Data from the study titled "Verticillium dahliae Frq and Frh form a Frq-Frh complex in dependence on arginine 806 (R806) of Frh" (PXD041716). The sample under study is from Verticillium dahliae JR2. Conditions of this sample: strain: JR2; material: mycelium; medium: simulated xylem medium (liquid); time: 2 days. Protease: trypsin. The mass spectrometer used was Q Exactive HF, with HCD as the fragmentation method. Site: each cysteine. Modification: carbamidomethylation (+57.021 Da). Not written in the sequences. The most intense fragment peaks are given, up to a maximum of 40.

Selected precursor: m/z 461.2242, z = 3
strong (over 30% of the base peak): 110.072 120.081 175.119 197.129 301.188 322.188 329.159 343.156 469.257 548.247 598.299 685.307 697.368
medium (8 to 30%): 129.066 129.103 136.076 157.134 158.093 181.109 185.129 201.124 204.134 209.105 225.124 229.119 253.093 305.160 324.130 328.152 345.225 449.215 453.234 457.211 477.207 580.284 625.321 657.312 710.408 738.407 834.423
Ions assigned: imm. H 110.072 | imm. F 120.081 | y1-NH3 158.093 | y1 175.119 | internal-HA-CO 181.109 | a2 197.129 | internal-ID-CO 201.124 | internal-HA 209.105 | b2 225.124 | internal-ID 229.119 | internal-DH 253.093 | y2-NH3 305.160 | y2 322.188 | internal-DHA 324.130 | b6^2 343.156 | a4 449.215 | y7^2 453.234 | b8^2 457.211 | y3 469.257 | b4 477.207 | b5 548.247 | y4-H2O 580.284 | y4 598.299 | a6 657.312 | b6 685.307 | y5 697.368 | y6 834.423
Top candidate: (-17.03)-QIDHAHVEFFR
Match probability: 0.99
Modifications: cyclisation to pyroglutamate on the N-terminus; Calculated mass: 1380.6575 Da; Precursor error: -4.9 ppm; Intensity explained: 69%; Bonds covered: 8 of 10; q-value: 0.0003; Measured neutral mass: 1380.651 Da; Order taken from the database: Q1-I2, D3-H4